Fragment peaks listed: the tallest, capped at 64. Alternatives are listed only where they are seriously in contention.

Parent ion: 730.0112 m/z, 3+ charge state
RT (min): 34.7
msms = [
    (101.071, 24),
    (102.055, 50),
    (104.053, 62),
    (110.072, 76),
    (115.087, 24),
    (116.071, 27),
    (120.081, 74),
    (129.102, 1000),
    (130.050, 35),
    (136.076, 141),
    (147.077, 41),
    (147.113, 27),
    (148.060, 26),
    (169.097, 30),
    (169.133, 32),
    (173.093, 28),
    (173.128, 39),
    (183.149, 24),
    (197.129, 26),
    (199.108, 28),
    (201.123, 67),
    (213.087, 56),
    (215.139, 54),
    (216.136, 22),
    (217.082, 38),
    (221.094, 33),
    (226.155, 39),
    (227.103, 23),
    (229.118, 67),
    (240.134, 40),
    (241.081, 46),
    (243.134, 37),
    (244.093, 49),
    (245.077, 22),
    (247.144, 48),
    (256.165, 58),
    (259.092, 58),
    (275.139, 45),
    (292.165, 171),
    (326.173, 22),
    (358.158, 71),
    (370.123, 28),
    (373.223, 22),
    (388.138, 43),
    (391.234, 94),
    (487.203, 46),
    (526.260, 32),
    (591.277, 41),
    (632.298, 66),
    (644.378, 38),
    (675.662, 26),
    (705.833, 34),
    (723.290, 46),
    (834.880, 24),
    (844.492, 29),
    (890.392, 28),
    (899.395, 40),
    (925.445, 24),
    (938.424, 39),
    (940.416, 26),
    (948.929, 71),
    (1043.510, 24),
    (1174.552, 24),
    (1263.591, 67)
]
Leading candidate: YKVEEEFPDLSKHNNHMA
ID confidence: 99%
Molecular formula: C96H142N26O31S
Calculated mass: 2187.0055 Da
Bond coverage: 10 of 17
Protein: creatine kinase (C7ASM1)
Location: 14-31
Measured neutral mass: 2187.012 Da
Interpreted peaks:
221.094,y2
358.158,y3
723.290,y6
938.424,y8
526.260,y9^2
1263.591,y11
632.298,y11^2
705.833,y12^2
834.880,y14^2
899.395,y15^2
948.929,y16^2
292.165,b2
391.234,b3
890.392,y15-H2O^2
940.416,y16-NH3^2
275.139,b2-NH3
373.223,b3-H2O
326.173,int. PDL
370.123,int. EEE-H2O
388.138,int. EEE
487.203,int. VEEE
102.055,Imm-E
104.053,Imm-M
110.072,Imm-H
120.081,Imm-F
136.076,Imm-Y

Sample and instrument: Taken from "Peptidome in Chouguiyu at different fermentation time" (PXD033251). The sample comes from Siniperca chuatsi. Recorded for this sample: material: fermented fish (Chouguiyu); treatment: spontaneous fermentation; time: 8 days fermentation; extract: peptide extract (0.01 M HCl, ethanol deproteinised). A protease was not used on the sample before the peptides were measured. Instrument used: Q Exactive HF. Fragmentation used: HCD.